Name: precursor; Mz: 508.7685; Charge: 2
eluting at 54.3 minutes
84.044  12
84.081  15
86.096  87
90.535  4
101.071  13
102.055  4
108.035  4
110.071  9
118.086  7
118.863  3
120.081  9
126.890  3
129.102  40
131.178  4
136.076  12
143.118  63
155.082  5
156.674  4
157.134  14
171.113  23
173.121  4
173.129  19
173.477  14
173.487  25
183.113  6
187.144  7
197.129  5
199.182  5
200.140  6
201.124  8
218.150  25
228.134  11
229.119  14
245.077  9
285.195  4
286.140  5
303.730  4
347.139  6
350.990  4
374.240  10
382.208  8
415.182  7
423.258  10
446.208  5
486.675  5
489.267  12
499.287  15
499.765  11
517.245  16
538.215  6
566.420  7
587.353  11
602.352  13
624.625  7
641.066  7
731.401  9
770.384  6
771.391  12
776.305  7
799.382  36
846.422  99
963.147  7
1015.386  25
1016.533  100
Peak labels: 218.15 y2 +KA, 374.24 y4 +GV, 489.27 y5 +D, 602.35 y6 +L, 731.40 y7 +E, 846.42 y8 +D, 171.11 b2 +GL, 286.14 b3 +D, 415.18 b4 +E, 799.38 b8, 200.14 y2-H2O, 201.12 y2-NH3, 143.12 a2, 771.39 a8, 499.77 precursor-H2O(2+), 1016.53 precursor, 229.12 internal LD, 245.08 internal DE, 285.20 internal GVK, 84.04 Imm-E-H2O, 84.08 Imm-K-NH3, 86.10 Imm-L/I, 102.06 Imm-E
Rank 1: GLDELDGVKA [near certain]
Chemical formula: C43H73N11O17 | Calculated monoisotopic mass: 1015.5186 Da | Mass error: +3.8 ppm | Intensity explained: 61% | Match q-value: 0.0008 | Protein: Protein PRR14L (PRR14L, Q5THK1) | Organism: Homo sapiens | Measured neutral mass: 1015.522 Da

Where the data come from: Species: Homo sapiens. Recorded for this sample: run type: fraction series; strain: SK-N-MC expressing HLA-A*02:01; material: cells; health: Ewing sarcoma; treatment: untreated; extract: HLA class I peptides (bb7.2 immunoprecipitation); fraction: 7. The experiment did not involve protease digestion of the sample. Measured on Orbitrap Fusion.